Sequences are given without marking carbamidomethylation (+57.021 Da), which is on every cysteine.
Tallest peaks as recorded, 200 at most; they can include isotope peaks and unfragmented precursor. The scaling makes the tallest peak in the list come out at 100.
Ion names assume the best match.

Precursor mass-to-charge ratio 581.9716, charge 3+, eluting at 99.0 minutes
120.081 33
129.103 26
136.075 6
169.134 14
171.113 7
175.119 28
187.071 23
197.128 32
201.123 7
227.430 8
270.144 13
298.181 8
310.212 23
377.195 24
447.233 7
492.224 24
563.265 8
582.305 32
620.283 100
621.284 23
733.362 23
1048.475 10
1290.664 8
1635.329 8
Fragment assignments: y1 +R = 175.12, y3 +MA = 377.20, y4 +D = 492.22, y5 +A = 563.27, y6 +G = 620.28, y7 +L = 733.36, y10 +ADE = 1048.48, b3-H2O = 270.14, PV-CO internal = 169.13, VA internal = 171.11, AD internal = 187.07, PV internal = 197.13, SL internal = 201.12, LPV internal = 310.21, y6 isotope = 621.28
Match: SSLPVLVADELGADMAR 0.90
Modified residues: none
Calculated mass: 1742.8873 Da
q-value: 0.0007
Neutral mass: 1742.893 Da

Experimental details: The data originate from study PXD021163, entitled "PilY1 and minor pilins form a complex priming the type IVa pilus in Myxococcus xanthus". This one is from Myxococcus xanthus DK 1622. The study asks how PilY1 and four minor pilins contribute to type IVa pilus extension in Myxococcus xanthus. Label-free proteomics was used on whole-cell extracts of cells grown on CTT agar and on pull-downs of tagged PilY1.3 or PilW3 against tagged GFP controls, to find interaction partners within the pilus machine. Recorded for this sample: strain: DK1622 derivative. The sample was digested using trypsin. Run on Q Exactive.